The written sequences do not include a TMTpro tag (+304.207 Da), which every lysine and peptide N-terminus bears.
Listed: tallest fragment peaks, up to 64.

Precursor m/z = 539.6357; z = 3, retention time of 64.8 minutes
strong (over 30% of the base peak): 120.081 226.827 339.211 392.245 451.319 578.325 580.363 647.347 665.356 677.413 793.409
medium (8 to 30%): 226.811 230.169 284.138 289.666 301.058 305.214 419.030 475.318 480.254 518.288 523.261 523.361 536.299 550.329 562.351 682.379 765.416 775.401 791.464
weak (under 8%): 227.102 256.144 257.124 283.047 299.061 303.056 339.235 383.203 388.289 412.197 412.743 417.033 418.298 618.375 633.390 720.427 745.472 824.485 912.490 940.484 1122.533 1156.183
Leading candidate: SWSQFPEK
Est. probability: 0.99
Formula: C63[13C]14H115N13[15N]4O20; Calculated mass: 1615.8855 Da; Error: -0.2 ppm; Bonds covered: 7 of 7; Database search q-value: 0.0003; Taxon: Bdellovibrio bacteriovorus; Measured neutral mass: 1615.885 Da
What each peak is:
  120.081 imm F
  227.102 internal-PE
  305.214 cleaved tag
  339.211 y3(2+)
  392.245 b1
  412.743 y4(2+)
  451.319 y1
  550.329 a2
  562.351 y2-H2O
  578.325 b2
  580.363 y2
  647.347 b3-H2O
  665.356 b3
  677.413 y3
  765.416 a4
  775.401 b4-H2O
  793.409 b4
  824.485 y4
  912.490 a5
  940.484 b5

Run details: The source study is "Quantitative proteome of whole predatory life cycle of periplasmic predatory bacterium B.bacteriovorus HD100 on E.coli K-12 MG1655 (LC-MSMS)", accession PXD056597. The biological source of the sample is Bdellovibrio bacteriovorus HD100. Sample details: strain: HD100 and K-12 MG1655; material: cell pellet; genotype: wild type; medium: Ca/HEPES buffer. Proteolysis: trypsin. Acquisition instrument: Orbitrap Fusion Lumos.